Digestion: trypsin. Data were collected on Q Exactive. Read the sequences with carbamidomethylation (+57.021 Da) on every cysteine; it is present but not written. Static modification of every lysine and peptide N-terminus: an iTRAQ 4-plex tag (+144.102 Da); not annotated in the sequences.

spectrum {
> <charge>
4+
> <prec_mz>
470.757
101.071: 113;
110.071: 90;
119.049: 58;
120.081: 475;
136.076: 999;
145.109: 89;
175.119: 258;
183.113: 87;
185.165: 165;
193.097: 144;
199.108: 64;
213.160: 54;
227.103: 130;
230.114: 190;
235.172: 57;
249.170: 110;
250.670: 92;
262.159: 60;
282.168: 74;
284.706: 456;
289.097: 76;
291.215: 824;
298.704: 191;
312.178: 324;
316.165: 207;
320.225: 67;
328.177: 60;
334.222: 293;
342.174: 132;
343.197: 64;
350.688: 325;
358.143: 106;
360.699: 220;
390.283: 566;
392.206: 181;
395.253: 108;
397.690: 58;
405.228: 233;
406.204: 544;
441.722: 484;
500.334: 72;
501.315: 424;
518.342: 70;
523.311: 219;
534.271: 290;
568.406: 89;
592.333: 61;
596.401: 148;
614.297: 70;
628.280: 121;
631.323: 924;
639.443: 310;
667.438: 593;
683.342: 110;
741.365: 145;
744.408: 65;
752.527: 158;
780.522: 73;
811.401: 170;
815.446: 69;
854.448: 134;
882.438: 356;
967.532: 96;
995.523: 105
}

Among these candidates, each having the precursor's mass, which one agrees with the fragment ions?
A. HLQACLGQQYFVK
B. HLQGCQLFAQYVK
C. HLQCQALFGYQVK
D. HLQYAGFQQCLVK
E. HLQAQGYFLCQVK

Best fit: C
b and y ions with a match: 6 for A, 6 for B, 14 for C, 6 for D and 7 for E.

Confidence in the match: firm
Peak identities: 291.22: y1; 390.28: y2; 518.34: y3; 282.17: b1; 395.25: b2; 523.31: b3; 262.16: b3²⁺; 683.34: b4; 342.17: b4²⁺; 811.40: b5; 406.20: b5²⁺; 882.44: b6; 441.72: b6²⁺; 995.52: b7; 500.33: y3-H2O; 501.32: y3-NH3; 397.69: b5-NH3²⁺; 854.45: a6; 967.53: a7; 289.10: int. QC; 101.07: imm. Q; 110.07: imm. H; 120.08: imm. F; 136.08: imm. Y; 145.11: tag ion